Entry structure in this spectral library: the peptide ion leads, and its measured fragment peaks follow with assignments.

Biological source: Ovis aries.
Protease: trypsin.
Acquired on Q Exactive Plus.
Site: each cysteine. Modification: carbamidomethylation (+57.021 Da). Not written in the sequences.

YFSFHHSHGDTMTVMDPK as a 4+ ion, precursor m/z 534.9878
157.134 4
171.112 3
173.128 11 int TV-CO
175.119 6
185.056 10
188.071 4
201.123 7 int TV
207.112 4
226.120 4
226.155 14 y2-H2O
244.165 100 y2
246.182 4
283.144 29 a2
311.140 9 b2
359.193 4 y3
398.172 4 b3
453.184 5
490.233 12 y4
494.704 4
509.224 3 int SFHH
526.720 5
568.234 3
589.302 10 y5
608.252 15 b10(2+)
636.311 4
636.769 4
644.776 3
645.348 8
649.770 15 b11-H2O(2+)
658.776 8 b11(2+)
671.263 4
682.299 3 b5
690.350 12 y6
765.816 5 b13-H2O(2+)
766.307 5
819.346 3
825.390 4
888.419 4
905.359 7
988.400 6
Match probability: 99%